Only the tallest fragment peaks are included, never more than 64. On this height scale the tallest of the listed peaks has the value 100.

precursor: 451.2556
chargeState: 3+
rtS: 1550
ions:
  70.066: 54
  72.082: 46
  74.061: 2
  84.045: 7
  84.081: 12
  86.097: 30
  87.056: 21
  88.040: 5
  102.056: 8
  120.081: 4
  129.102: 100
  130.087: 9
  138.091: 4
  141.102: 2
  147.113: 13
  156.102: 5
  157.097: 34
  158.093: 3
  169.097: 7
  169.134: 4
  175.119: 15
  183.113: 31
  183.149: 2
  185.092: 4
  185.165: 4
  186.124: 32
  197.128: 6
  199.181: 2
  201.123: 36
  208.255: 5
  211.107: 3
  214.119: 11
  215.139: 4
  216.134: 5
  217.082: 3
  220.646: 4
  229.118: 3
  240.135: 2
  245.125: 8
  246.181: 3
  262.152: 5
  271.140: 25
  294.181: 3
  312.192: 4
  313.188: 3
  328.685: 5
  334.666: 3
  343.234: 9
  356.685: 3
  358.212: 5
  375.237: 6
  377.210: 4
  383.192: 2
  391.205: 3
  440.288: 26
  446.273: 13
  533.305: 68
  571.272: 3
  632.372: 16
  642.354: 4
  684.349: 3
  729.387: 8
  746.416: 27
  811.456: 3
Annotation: 147.113 (y_1) | 74.061 (y_1^2+) | 246.181 (y_2) | 343.234 (y_3) | 440.288 (y_4) | 220.646 (y_4^2+) | 811.456 (y_7) | 229.118 (b_2) | 129.102 (y_1-H2O) | 130.087 (y_1-NH3) | 211.107 (b_2-H2O) | 102.056 (a_1) | 201.123 (a_2) | 294.181 (internal PPV) | 313.188 (internal PSK) | 571.272 (internal PSKEE) | 70.066 (immonium P) | 72.082 (immonium V) | 84.045 (immonium E-H2O) | 84.081 (immonium K-NH3) | 86.097 (immonium L/I)
Assignment: EVPSKEELPPVK, very strong
Elemental formula: C61H102N14O20
Precursor error: +4.1 ppm
Backbone bonds with an ion: 6 of 11
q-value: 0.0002
Measured neutral mass: 1350.745 Da
Order not shown by the fragments: E1-V2, P3-K5, E6-L8

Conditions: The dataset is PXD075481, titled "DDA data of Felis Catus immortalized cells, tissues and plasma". Biological source: Felis catus. Experimental condition: material: brain tissue; health: healthy. The digestion used trypsin. Spectra from Q Exactive HF, fragmentation method HCD.